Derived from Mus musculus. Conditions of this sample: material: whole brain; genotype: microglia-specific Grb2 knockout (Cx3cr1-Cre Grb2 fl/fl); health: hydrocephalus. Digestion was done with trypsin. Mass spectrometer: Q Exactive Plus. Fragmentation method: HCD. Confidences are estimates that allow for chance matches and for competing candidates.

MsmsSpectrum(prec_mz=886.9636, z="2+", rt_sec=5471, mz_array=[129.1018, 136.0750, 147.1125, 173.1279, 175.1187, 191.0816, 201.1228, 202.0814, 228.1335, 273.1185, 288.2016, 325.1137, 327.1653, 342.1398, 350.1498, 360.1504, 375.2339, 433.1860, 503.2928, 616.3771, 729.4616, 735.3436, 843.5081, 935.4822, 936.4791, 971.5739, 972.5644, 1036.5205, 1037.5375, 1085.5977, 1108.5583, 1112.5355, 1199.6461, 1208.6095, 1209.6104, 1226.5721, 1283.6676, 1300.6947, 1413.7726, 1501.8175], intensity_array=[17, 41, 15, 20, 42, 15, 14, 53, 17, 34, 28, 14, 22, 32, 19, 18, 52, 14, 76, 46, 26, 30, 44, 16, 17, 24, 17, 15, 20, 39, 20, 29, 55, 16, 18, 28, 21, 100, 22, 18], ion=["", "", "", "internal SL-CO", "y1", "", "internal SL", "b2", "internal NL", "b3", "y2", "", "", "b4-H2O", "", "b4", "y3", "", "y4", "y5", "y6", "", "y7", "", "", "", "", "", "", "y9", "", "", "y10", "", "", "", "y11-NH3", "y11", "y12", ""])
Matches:
1. SNASLTNNQNLIQSLR (confidence 0.99)
Elemental formula: C72H125N25O27 | Theoretical neutral mass: 1771.9177 Da | Mass error: -2.8 ppm | Matched intensity: 64% | Bond coverage: 13 of 15 | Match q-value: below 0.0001 | Taxon: Mus musculus | Residues the ladder does not order: S1-N2, N8-Q9